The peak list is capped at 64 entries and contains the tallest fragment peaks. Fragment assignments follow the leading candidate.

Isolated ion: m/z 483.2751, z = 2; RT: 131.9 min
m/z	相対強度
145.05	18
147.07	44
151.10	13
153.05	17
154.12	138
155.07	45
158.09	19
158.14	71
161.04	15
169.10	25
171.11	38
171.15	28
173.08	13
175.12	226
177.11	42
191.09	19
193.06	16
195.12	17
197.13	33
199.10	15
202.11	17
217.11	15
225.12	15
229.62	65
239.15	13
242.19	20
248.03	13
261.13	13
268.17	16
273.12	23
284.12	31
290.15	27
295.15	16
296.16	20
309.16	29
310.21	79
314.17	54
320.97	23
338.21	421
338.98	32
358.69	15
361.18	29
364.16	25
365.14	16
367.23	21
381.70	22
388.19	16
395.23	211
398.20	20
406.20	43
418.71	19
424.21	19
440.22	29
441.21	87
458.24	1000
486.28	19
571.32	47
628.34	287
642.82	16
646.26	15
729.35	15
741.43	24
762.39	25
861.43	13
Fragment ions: 158.09 (y1-NH3), 169.10 (internal-PA), 171.11 (internal-LG), 175.12 (y1), 197.13 (a2), 225.12 (b2), 229.62 (y4++), 268.17 (internal-GLP), 273.12 (y2-NH3), 284.12 (internal-PAD), 290.15 (y2), 310.21 (a3), 338.21 (b3), 361.18 (y3), 367.23 (a4), 395.23 (b4), 440.22 (y4-H2O), 441.21 (y4-NH3), 458.24 (y4), 571.32 (y5), 628.34 (y6), 741.43 (y7)
Candidates, best first:
- (pyro)-QLLGLPADR - 0.99
Chemical formula: C43H72N12O13
Calculated monoisotopic mass: 964.5342 Da
Precursor error: +1.5 ppm
Explained intensity: 72%
Observed mass: 964.536 Da
Stretches of unproven order: Q1-L2

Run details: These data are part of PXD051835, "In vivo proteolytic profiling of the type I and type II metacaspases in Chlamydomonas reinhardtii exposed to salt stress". The sample was sourced from Chlamydomonas reinhardtii. The sample: material: cells; extract: N-terminal peptides enriched by strong cation exchange; mix: wild type (light label) and metacaspase mutant (heavy label). enzyme=trypsin. MS instrument: Q Exactive HF | fragmentation: HCD.